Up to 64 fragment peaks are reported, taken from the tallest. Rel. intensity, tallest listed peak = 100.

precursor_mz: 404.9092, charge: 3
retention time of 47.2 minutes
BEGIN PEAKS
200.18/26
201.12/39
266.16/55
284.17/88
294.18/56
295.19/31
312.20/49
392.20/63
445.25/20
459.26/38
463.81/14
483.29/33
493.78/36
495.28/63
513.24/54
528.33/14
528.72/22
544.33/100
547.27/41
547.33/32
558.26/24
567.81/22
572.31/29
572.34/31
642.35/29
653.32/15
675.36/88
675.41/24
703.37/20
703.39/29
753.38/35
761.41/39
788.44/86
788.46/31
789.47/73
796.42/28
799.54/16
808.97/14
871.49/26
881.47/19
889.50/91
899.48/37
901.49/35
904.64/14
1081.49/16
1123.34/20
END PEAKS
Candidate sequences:
- IIPTLMFIHK (almost certain)
PTMs: none; Chemical formula: C59H97N13O12S; Calculated mass: 1211.7100 Da; Cleavages seen: 6 of 9; Order not fixed by the main ion series: F7-I8, H9-K10
Labelled peaks: 266.16 is y2-H2O, 284.17 is y2, 392.20 is LMF internal, 445.25 is y7++, 493.78 is y8++, 544.33 is y4, 675.36 is y5, 788.44 is y6, 871.49 is y7-H2O, 889.50 is y7

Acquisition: Species: Chryseobacterium nematophagum. Sample conditions: material: culture supernatant (secreted proteins); genotype: wild type; time: overnight culture; extract: TCA precipitation. The digesting enzyme was trypsin. The instrument was timsTOF HT.